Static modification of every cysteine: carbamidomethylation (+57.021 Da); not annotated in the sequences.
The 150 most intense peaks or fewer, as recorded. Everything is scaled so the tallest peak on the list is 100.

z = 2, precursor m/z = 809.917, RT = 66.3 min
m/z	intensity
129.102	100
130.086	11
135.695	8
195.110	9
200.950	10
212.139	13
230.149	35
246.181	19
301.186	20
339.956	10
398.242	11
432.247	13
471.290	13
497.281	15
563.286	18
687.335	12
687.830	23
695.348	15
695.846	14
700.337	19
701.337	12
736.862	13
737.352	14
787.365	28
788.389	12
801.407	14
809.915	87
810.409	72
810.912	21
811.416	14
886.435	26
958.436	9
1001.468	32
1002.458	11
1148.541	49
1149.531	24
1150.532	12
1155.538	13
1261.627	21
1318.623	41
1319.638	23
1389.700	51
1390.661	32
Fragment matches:
y2: 246.181
y4: 432.247
y5: 563.286
y6: 700.337
y7: 787.365
y8: 886.435
y9: 1001.468
y10: 1148.541
y11: 1261.627
y12: 1318.623
y13: 1389.700
y13 2+: 695.348
b2: 230.149
b3: 301.186
b5: 471.290
b13 2+: 687.335
b14 2+: 736.862
y1-H2O: 129.102
y1-NH3: 130.086
b2-H2O: 212.139
parent-NH3 2+: 801.407
parent 2+: 809.915
y13 2+ iso1: 695.846
y6 iso1: 701.337
parent 2+ iso1: 810.409
parent 2+ iso2: 810.912
parent 2+ iso3: 811.416
y12 iso1: 1319.638
First choice: TKAGLFDVSHMGEVK (confidence 0.99)
PTMs: none
Chemical formula: C71H115N19O22S
Calculated monoisotopic mass: 1617.8185 Da
Explained intensity: 79%
Bonds covered: 12 of 14
Source protein: Aminomethyltransferase (gcvT, A0ABN3ZFM5)
Organism: Bacillus atrophaeus
Measured neutral mass: 1617.819 Da
Order not fixed by the main ion series: T1-K2, G12-E13

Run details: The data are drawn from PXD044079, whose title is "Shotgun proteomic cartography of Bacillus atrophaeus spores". Organism(s): Bacillus atrophaeus ATCC 9372. Sample conditions: strain: ATCC 9372; material: spores; extract: SDS-PAGE single band, trypsin digest. Proteins were digested with trypsin. Note that the instrument was Q Exactive HF.